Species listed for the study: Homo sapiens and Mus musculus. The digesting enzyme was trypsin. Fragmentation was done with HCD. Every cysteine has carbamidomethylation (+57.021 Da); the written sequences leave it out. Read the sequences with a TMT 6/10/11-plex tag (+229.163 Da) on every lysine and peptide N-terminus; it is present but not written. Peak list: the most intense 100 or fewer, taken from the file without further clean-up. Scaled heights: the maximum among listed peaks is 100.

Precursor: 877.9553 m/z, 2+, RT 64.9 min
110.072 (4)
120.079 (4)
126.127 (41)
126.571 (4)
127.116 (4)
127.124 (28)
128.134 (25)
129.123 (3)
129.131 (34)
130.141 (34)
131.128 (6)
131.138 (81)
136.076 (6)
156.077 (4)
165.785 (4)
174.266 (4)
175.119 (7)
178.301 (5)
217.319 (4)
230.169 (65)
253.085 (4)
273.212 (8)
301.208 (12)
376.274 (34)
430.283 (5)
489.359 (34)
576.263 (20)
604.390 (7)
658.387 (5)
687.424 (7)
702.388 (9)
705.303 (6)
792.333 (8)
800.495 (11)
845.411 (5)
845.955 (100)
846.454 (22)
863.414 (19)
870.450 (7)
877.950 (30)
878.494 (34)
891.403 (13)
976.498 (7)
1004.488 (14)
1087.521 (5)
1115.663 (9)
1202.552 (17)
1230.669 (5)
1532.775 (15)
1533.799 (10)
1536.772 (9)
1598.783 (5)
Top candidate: ACDESVLM[+15.9949]DLK, probability 99%
Chemical formula: C68[13C]8H129N15[15N]2O25S2; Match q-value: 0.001; Precursor neutral mass: 1753.896 Da; Stretches of unproven order: C2-D3
Explained peaks: precursor-CH4SO(2+) (845.955), reporter ion (131.138), cleaved tag (230.169), reporter ion (126.127), reporter ion (130.141), y1 (376.274), y2 (489.359), reporter ion (129.131), precursor(2+) (877.950), reporter ion (127.124), reporter ion (128.134), precursor-CH4SO(2+) 13C (846.454), b3 (576.263), a6 (863.414), b9-CH4SO (1202.552), b7 (1004.488), b6 (891.403), b1 (301.208), a1 (273.212), b5 (792.333), y4-CH4SO (687.424), a7 (976.498), y3 (604.390), b4 (705.303), b8-CH4SO (1087.521), y9-CH4SO (1230.669)